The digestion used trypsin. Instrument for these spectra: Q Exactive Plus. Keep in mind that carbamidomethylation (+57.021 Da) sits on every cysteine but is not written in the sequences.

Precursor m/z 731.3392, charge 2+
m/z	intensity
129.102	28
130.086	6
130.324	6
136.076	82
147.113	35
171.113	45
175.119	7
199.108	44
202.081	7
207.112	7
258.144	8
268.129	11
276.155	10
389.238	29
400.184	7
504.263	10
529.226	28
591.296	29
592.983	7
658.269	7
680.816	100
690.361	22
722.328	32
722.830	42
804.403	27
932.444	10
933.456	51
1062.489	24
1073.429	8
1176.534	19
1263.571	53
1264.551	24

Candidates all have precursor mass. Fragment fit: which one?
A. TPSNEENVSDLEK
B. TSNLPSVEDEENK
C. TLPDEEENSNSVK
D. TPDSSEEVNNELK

A, peptide TPSNEENVSDLEK.

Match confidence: 99%
Annotated peaks:
129.102  y1-H2O
130.086  y1-NH3
147.113  y1
171.113  a2
199.108  b2
202.081  SN internal
258.144  a3
268.129  b3-H2O
276.155  y2
389.238  y3
400.184  b4
504.263  y4
529.226  b5
591.296  y5
658.269  b6
680.816  y12++
690.361  y6
722.328  parent-H2O++
722.830  parent-NH3++
804.403  y7
933.456  y8
1062.489  y9
1073.429  b10
1176.534  y10
1263.571  y11